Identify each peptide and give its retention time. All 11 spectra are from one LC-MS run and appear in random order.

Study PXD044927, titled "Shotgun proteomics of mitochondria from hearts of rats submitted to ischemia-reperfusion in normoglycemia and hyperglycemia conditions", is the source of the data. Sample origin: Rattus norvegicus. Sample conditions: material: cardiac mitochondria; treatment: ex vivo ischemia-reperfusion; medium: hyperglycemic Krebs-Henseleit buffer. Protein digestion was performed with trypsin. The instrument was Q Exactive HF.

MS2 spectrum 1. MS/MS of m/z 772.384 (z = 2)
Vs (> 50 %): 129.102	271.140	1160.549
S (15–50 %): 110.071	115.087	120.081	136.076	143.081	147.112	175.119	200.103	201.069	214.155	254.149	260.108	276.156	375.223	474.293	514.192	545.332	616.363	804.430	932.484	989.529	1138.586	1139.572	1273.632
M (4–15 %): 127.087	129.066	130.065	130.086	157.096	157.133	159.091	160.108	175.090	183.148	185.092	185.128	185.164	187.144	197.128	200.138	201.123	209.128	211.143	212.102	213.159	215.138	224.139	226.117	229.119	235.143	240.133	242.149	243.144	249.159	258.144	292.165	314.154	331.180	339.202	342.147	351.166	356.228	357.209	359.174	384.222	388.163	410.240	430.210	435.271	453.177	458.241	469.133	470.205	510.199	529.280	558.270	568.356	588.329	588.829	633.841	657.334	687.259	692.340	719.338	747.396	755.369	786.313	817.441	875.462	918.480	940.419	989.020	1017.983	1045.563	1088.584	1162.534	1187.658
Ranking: {"AAQLC(+125.05)GAGMAAVVEK": 0.99}
Assigned peaks:
b3 271.140
y1-H2O 129.102
y11 1160.549
y10 932.484
b2 143.081
y8 804.430
y3 375.223
y1 147.112
a2 115.087
y12 1273.632
y4 474.293
y6 616.363
y2 276.156
y5 545.332
internal AGM 260.108
y2-H2O 258.144
internal AAV 242.149
y9 875.462
y1-NH3 130.086
y13-H2O²⁺ 692.340
b4 384.222
y7 747.396
a3 243.144
y10-NH3²⁺ 458.241
internal QLC(+125.05) 470.205
a4 356.228
y3-H2O 357.209
RT (min): 58.4

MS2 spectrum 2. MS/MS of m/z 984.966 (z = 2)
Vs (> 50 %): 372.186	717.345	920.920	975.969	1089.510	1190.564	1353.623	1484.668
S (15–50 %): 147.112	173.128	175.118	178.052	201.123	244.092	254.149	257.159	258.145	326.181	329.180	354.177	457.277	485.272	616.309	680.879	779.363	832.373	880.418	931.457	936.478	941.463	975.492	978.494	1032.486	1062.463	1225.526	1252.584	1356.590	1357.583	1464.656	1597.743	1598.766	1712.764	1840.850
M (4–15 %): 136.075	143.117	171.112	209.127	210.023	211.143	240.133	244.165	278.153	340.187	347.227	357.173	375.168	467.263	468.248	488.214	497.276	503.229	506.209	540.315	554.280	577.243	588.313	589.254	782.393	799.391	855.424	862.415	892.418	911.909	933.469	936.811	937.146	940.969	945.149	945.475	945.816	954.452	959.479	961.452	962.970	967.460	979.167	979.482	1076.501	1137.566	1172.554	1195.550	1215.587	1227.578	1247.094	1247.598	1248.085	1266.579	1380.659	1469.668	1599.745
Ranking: {"KGADIMYTGTVDC(+125.05)WRK": 0.99}
Assigned peaks:
y10 1353.623
y11 1484.668
y9 1190.564
b4 372.186
y15²⁺ 920.920
y4 717.345
precursor-H2O²⁺ 975.969
y8 1089.510
b5 485.272
b6 616.309
internal TV-CO 173.128
y12 1597.743
b4-H2O 354.177
b7 779.363
a5 457.277
b12 1252.584
internal GTV 258.145
b3 257.159
y7 1032.486
y15 1840.850
y5 832.373
y6 931.457
b8 880.418
y13 1712.764
y1 147.112
internal TV 201.123
internal GAD 244.092
y9-H2O 1172.554
internal GADI 357.173
y14²⁺ 892.418
b15²⁺ 911.909
immonium Y 136.075
b11 1137.566
b8-H2O 862.415
a6 588.313
b3-NH3 240.133
b5-H2O 467.263
y12²⁺ 799.391
b5-NH3 468.248
RT (min): 49.2

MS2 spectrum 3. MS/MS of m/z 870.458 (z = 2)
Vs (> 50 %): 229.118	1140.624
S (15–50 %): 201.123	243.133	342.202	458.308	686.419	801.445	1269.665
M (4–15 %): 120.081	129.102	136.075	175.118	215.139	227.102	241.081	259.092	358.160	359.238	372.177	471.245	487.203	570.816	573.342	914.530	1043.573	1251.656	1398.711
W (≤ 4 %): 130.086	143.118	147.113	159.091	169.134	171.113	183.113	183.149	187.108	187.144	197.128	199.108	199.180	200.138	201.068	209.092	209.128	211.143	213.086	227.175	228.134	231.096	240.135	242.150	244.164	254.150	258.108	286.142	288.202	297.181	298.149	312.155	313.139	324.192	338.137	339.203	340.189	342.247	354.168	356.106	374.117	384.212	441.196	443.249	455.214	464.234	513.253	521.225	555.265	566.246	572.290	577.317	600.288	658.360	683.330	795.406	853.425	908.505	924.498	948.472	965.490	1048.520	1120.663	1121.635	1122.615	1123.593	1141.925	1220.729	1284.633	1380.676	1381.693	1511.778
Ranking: {"DILEEPEIDLDVALR": 0.99}
Assigned peaks:
y10 1140.624
b2 229.118
a2 201.123
internal LE 243.133
b3 342.202
y7 801.445
y11 1269.665
y6 686.419
y4 458.308
internal LEE 372.177
b4 471.245
y1 175.118
y12 1398.711
y8 914.530
internal LE-CO 215.139
y10²⁺ 570.816
internal EP 227.102
internal EE 259.092
y11-H2O 1251.656
y9 1043.573
internal EE-H2O 241.081
y3 359.238
internal EID 358.160
internal PEID 455.214
y2 288.202
a5 572.290
a4 443.249
y10-NH3 1123.593
internal VA 171.113
internal EP-CO 199.108
internal PEI 340.189
internal IL 227.175
b5 600.288
internal VA-CO 143.118
b3-H2O 324.192
internal IL-CO 199.180
internal LEE-H2O 354.168
internal EE-CO 231.096
internal EP-H2O 209.092
internal DVA 286.142
y10-H2O 1122.615
RT (min): 84.3

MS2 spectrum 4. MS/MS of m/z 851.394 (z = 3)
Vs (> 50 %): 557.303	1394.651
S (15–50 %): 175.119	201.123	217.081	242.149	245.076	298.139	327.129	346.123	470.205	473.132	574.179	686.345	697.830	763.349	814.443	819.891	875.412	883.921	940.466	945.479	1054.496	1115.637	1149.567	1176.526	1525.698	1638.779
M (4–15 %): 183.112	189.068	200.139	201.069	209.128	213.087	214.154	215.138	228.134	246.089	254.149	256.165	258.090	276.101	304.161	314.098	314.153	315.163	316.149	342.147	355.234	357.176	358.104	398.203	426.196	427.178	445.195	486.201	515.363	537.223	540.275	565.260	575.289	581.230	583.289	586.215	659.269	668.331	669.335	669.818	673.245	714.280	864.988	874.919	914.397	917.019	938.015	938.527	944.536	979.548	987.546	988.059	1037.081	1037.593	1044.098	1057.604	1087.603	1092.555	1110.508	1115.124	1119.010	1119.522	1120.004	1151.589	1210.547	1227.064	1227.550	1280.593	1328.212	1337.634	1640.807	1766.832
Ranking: {"VTDEC(+125.05)IQIMGGMGFMKEPGVER": 0.99}
Assigned peaks:
y5 557.303
y13 1394.651
y14²⁺ 763.349
y14 1525.698
y10 1149.567
y16-NH3²⁺ 875.412
y15²⁺ 819.891
y13²⁺ 697.830
y1 175.119
b2 201.123
y16²⁺ 883.921
internal DEC(+125.05) 473.132
y6 686.345
y8 945.479
y7 814.443
internal IQ 242.149
internal C(+125.05)IQ 470.205
y18²⁺ 1054.496
y17²⁺ 940.466
internal TD 217.081
internal DE 245.076
y15 1638.779
internal TDE 346.123
y20²⁺ 1176.526
b3-H2O 298.139
internal TDEC(+125.05) 574.179
y12 1337.634
internal C(+125.05)I-CO 314.153
y9 1092.555
y16-H2O²⁺ 874.919
b3 316.149
b2-H2O 183.112
internal IQ-CO 214.154
internal PGV 254.149
internal EC(+125.05) 358.104
internal DEC(+125.05)I 586.215
internal MG 189.068
internal C(+125.05)I 342.147
b4 445.195
b4-H2O 427.178
y2 304.161
y10²⁺ 575.289
y16 1766.832
internal IQI 355.234
internal C(+125.05)IQI 583.289
b5 673.245
internal MGG 246.089
y6-H2O 668.331
y19-NH3²⁺ 1110.508
y5-NH3 540.275
y19²⁺ 1119.010
b7 914.397
RT (min): 79.3

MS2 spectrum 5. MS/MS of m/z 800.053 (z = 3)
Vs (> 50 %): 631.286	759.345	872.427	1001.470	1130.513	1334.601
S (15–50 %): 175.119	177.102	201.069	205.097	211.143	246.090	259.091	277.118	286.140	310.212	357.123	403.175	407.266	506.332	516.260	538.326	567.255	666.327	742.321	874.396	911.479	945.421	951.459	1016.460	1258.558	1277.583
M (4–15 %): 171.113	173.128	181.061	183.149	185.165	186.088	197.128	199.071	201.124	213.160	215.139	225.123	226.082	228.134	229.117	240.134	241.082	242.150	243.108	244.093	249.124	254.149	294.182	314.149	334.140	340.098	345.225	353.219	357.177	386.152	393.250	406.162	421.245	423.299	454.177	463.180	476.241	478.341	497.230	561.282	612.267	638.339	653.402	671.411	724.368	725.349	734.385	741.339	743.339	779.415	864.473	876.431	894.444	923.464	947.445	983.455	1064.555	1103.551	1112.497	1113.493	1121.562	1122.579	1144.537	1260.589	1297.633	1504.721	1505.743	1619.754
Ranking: {"C(+125.05)QPLVLDGLGFEELQDLC(+125.05)R": 0.99}
Assigned peaks:
y5 759.345
y7 1001.470
y8 1130.513
y6 872.427
y4 631.286
y10 1334.601
y3 516.260
b2 357.123
b8 951.459
y1 175.119
b5 666.327
internal PLV 310.212
a1 201.069
internal GF-CO 177.102
internal PL 211.143
y2 403.175
y9 1277.583
internal GF 205.097
internal FE 277.118
internal PLVLD 538.326
y5-NH3 742.321
b4 567.255
internal EE 259.091
internal LDG 286.140
internal PL-CO 183.149
b10 1121.562
y8-NH3 1113.493
internal LD 229.117
y8-H2O 1112.497
y7-H2O 983.455
internal GLG 228.134
y5-H2O 741.339
internal LV-CO 185.165
b9 1064.555
internal GFE 334.140
b6 779.415
internal LD-CO 201.124
internal PLVL 423.299
internal FE-CO 249.124
b2-NH3 340.098
internal FEE 406.162
internal LQD 357.177
internal LV 213.160
internal EE-H2O 241.082
y12 1504.721
y2-NH3 386.152
internal LQ 242.150
b7-H2O 876.431
b10-H2O 1103.551
internal GFEE 463.180
internal GL 171.113
b3 454.177
b7 894.444
internal QD 244.093
y13 1619.754
a8 923.464
RT (min): 89.4

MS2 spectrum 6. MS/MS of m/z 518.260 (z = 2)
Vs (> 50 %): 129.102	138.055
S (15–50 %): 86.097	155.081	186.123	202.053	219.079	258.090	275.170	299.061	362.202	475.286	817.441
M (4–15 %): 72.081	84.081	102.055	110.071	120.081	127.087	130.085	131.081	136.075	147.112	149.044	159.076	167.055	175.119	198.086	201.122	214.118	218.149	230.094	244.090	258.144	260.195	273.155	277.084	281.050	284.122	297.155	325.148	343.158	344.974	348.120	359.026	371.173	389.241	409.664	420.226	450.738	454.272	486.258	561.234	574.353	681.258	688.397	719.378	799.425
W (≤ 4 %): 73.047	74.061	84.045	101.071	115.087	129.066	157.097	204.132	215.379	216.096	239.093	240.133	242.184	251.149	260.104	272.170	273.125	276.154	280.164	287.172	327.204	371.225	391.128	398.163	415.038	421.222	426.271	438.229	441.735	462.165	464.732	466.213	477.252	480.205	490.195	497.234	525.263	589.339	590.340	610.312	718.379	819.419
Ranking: {"AM(+15.99)ENVLSGKA": 0.99}
Assigned peaks:
y4 362.202
b2 219.079
immonium L/I 86.097
y8 817.441
y5 475.286
b2-CH4SO 155.081
y3 275.170
immonium K-NH3 84.081
y2 218.149
immonium V 72.081
internal ENV 343.158
y7 688.397
internal SGK 273.155
b5 561.234
precursor-CH4SO²⁺ 486.258
b3 348.120
internal ENV-H2O 325.148
y6 574.353
b3-CH4SO 284.122
y2-NH3 201.122
y8-H2O 799.425
y3-NH3 258.144
immonium E 102.055
b4-CH4SO 398.163
immonium E-H2O 84.045
b5-CH4SO 497.234
internal NVL 327.204
b4 462.165
b9-H2O²⁺ 464.732
internal M(+15.99)EN 391.128
internal M(+15.99)ENV 490.195
RT (min): 21.1

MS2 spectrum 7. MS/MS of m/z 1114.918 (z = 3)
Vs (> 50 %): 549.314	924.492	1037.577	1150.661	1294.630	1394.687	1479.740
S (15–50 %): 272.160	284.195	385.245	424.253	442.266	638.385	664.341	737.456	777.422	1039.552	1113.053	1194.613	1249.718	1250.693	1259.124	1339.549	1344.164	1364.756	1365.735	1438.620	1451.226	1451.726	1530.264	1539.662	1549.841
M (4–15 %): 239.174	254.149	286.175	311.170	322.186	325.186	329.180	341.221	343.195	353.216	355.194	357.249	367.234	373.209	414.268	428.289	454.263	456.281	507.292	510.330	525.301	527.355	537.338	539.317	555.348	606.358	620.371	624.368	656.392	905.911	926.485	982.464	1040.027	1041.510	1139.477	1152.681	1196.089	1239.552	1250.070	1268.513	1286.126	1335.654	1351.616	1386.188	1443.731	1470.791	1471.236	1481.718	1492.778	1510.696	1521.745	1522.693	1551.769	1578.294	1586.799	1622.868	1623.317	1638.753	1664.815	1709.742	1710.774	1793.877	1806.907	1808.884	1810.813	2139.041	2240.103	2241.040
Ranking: {"VALTGLTVAEYFRDQEGQDVLLFIDNIFR": 0.99}
Assigned peaks:
y23²⁺ 1394.687
y21²⁺ 1294.630
y4 549.314
y7 924.492
y25²⁺ 1479.740
y8 1037.577
y9 1150.661
y22²⁺ 1344.164
y26²⁺ 1530.264
y10 1249.718
y20²⁺ 1259.124
y6 777.422
y24²⁺ M+1 1451.726
b5 442.266
y5 664.341
y19²⁺ 1194.613
b7-H2O 638.385
b3 284.195
y13 1549.841
b4 385.245
internal LTG 272.160
y17²⁺ 1039.552
b5-H2O 424.253
y11 1364.756
y24²⁺ 1451.226
y18²⁺ 1113.053
b8-H2O 737.456
b6-H2O 537.338
y23-NH3²⁺ 1386.188
y25-NH3²⁺ 1471.236
y15 1806.907
b7 656.392
internal LTG-H2O 254.149
internal ALTG 343.195
b6 555.348
y21-NH3²⁺ 1286.126
y2 322.186
y26-NH3²⁺ 1521.745
y27²⁺ 1586.799
b16 1793.877
internal ALT 286.175
a5 414.268
b4-H2O 367.234
a6 527.355
y22-NH3²⁺ 1335.654
a4 357.249
internal TGLT 373.209
y27-NH3²⁺ 1578.294
RT (min): 96.6

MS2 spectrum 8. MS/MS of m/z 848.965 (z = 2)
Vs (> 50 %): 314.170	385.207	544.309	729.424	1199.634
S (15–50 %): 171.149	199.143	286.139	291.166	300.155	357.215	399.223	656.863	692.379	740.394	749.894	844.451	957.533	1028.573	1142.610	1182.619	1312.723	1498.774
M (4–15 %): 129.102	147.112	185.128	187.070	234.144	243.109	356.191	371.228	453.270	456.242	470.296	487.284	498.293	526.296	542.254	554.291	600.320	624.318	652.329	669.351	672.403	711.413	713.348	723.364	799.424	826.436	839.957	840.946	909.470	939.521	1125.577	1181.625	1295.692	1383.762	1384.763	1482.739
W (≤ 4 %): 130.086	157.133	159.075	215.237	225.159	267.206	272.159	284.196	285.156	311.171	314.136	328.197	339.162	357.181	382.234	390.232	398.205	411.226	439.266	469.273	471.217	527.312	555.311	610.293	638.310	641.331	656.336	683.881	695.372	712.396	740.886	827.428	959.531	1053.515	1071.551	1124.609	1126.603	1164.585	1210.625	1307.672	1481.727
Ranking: {"VVDALGNAIDGKGPVGSK": 0.99}
Assigned peaks:
y13 1199.634
b3 314.170
b4 385.207
y8 729.424
y6 544.309
y9 844.451
a2 171.149
y10 957.533
y3 291.166
internal VDAL 399.223
b2 199.143
internal VDA 286.139
y11 1028.573
y14 1312.723
y12 1142.610
y16²⁺ 749.894
a4 357.215
y13-NH3 1182.619
b8 740.394
y14²⁺ 656.863
internal DAL 300.155
y15²⁺ 692.379
y16 1498.774
y5 487.284
y13²⁺ 600.320
a5 470.296
b5 498.293
y13-H2O 1181.625
precursor-H2O²⁺ 839.957
y2 234.144
y1 147.112
y6-H2O 526.296
y1-H2O 129.102
y14-NH3 1295.692
b8-NH3 723.364
y9-H2O 826.436
y7 672.403
y17²⁺ 799.424
internal DA 187.070
internal ALGN 356.191
b7-NH3 652.329
b7 669.351
y12-NH3 1125.577
internal AL 185.128
y15 M+1 1384.763
y10-H2O 939.521
y15 1383.762
internal GNA 243.109
y8-H2O 711.413
b13 1210.625
b6 555.311
y5-H2O 469.273
b15-NH3²⁺ 695.372
internal AL-CO 157.133
y9-NH3 827.428
y8-NH3 712.396
internal LGN 285.156
internal GPVG 311.171
y12-H2O 1124.609
internal DA-CO 159.075
y1-NH3 130.086
y4 390.232
y16-H2O²⁺ 740.886
RT (min): 41.8

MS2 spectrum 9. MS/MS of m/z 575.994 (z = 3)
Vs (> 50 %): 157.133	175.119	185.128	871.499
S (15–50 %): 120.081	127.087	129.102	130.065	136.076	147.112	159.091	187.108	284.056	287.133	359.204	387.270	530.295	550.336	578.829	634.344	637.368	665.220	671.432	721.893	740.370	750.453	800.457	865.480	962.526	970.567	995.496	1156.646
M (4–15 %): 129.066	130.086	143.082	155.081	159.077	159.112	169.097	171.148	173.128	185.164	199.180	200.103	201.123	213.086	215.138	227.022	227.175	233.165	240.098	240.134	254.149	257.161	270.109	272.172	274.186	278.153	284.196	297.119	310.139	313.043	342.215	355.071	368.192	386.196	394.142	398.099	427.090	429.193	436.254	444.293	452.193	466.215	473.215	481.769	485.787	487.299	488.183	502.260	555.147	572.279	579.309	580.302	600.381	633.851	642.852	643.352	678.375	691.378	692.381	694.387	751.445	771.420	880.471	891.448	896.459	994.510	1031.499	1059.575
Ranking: {"ALVSAQWVAEALKSPR": 0.99}
Assigned peaks:
a2 157.133
y8 871.499
b2 185.128
y1 175.119
y9 970.567
y10 1156.646
y11-NH3²⁺ 634.344
y13²⁺ 721.893
y7 800.457
y3 359.204
internal SAQ 287.133
y10²⁺ 578.829
immonium W 159.091
y4 487.299
y2 272.172
internal SAQW 473.215
y5 600.381
y14²⁺ 771.420
y8²⁺ 436.254
y11-H2O²⁺ 633.851
b3 284.196
y11²⁺ M+1 643.352
y12²⁺ 678.375
y11²⁺ 642.852
y9²⁺ 485.787
RT (min): 70.4

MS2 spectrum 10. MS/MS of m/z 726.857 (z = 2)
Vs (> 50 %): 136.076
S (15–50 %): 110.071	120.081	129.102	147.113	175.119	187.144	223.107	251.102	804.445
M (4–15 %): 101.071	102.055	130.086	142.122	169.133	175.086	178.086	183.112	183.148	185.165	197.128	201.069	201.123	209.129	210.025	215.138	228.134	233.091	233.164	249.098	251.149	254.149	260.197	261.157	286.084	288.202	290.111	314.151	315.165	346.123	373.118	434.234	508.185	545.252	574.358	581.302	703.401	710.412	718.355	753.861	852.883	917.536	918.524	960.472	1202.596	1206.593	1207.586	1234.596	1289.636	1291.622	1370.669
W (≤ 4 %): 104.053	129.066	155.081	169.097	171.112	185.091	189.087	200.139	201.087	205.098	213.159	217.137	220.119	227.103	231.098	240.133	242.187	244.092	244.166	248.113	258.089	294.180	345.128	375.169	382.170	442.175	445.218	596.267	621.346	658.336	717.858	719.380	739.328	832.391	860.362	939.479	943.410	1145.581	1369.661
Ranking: {"YSGC(+125.05)LTESNLIK": 0.99}
Assigned peaks:
immonium Y 136.076
y1-H2O 129.102
a2 223.107
y7 804.445
y1 147.113
b2 251.102
y1-NH3 130.086
y10 1202.596
y8 917.536
y11 1289.636
y6 703.401
immonium E 102.055
b3-H2O 290.111
y5 574.358
internal SGC(+125.05) 373.118
b2-H2O 233.091
precursor-NH3²⁺ 718.355
y2 260.197
internal SNL 315.165
y9 1145.581
precursor-H2O²⁺ 717.858
y2-H2O 242.187
Likely co-fragmented peptide: ITSEELHYFVQNHFTSAR [z=3] - y1 175.119, b2 215.138, y4 434.234, y5 581.302, y10 1206.593, y11 1369.661
RT (min): 59.1

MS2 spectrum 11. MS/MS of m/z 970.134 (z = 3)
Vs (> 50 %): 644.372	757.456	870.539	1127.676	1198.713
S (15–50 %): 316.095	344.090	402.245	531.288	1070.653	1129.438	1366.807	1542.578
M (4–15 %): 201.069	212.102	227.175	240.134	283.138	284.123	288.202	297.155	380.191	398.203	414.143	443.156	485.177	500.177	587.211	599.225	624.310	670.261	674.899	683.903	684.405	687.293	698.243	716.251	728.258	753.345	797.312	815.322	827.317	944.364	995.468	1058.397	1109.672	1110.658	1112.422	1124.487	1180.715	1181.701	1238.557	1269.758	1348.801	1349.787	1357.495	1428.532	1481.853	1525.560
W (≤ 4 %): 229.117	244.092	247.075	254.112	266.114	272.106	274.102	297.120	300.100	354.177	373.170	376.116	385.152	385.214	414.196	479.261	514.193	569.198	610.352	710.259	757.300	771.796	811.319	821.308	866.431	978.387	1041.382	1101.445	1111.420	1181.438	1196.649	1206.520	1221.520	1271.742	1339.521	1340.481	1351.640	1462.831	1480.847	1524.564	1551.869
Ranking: {"DC(+125.05)VGSEVENAC(+125.05)ANPAAGTVILLENLR": 0.99}
Assigned peaks:
y7 870.539
y10 1127.676
y6 757.456
y11 1198.713
y5 644.372
b2 344.090
y13 1366.807
y4 531.288
y9 1070.653
y3 402.245
a2 316.095
b13 1542.578
b10 1129.438
internal PAA 240.134
y13-H2O 1348.801
b7 815.322
b6-H2O 698.243
internal NAC(+125.05) 414.143
b6 716.251
y12 1269.758
y13-NH3 1349.787
y10-H2O 1109.672
b3 443.156
b13-NH3 1525.560
b8 944.364
b4 500.177
internal NP 212.102
y13-H2O²⁺ 674.899
b7-H2O 797.312
y2 288.202
y13²⁺ M+1 684.405
y10-NH3 1110.658
internal IL 227.175
b12 1428.532
y13²⁺ 683.903
b10-NH3 1112.422
internal NAC(+125.05)A 485.177
internal PAAG 297.155
b9 1058.397
internal PAAGT 398.203
b11 1357.495
internal ANP 283.138
b5 587.211
y14 M+1 1481.853
internal EN 244.092
internal C(+125.05)VG 385.152
b11-NH3 1340.481
internal VGSE 373.170
y14 1480.847
internal AC(+125.05) 300.100
internal EV 229.117
internal GSE 274.102
b9-NH3 1041.382
b5-H2O 569.198
internal ANPA 354.177
b13-H2O 1524.564
internal AC(+125.05)-CO 272.106
y3-NH3 385.214
y15 1551.869
y14-H2O 1462.831
a10 1101.445
internal VENA 414.196
RT (min): 89.6